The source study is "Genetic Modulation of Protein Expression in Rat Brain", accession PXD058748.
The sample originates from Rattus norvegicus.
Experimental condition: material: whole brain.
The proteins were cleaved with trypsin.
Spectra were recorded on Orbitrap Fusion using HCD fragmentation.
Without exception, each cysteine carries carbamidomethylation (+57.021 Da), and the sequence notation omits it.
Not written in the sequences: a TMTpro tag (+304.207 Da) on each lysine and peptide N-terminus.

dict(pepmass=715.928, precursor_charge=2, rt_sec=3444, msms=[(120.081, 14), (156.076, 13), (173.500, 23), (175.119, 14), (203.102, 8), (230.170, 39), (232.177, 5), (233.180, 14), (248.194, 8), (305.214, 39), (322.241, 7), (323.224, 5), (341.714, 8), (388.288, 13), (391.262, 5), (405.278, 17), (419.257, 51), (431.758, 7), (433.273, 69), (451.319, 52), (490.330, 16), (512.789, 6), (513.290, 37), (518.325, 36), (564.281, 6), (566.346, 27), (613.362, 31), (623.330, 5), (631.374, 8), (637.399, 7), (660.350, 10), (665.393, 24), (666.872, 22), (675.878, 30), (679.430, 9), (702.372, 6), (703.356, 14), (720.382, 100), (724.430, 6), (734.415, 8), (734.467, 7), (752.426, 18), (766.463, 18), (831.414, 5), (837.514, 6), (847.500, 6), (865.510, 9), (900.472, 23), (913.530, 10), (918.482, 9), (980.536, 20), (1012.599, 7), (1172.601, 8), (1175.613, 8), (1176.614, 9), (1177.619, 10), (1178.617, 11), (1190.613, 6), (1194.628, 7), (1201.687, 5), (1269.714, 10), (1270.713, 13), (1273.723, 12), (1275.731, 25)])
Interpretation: NVFSIDK (confidence 0.99)
Mods: only the fixed ones; Elemental formula: C53[13C]14H109N11[15N]4O18; Calculated mass: 1429.8426 Da; Explained intensity: 36%; Backbone bonds with an ion: 6 of 6; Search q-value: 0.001; From protein: Cadherin-15 (Cdh15, Q75NI5); Residues: 92-98; Organism: Rattus norvegicus; Measured neutral mass: 1429.841 Da
Marked peaks:
- F immonium, 120.081
- cleaved tag, 305.214
- a1, 391.262
- b1, 419.257
- y1, 451.319
- a2, 490.330
- b2, 518.325
- y2, 566.346
- a3, 637.399
- b3, 665.393
- y3, 679.430
- a4, 724.430
- b4-H2O, 734.415
- b4, 752.426
- y4, 766.463
- a5, 837.514
- b5-H2O, 847.500
- b5, 865.510
- y5, 913.530
- b6, 980.536
- y6, 1012.599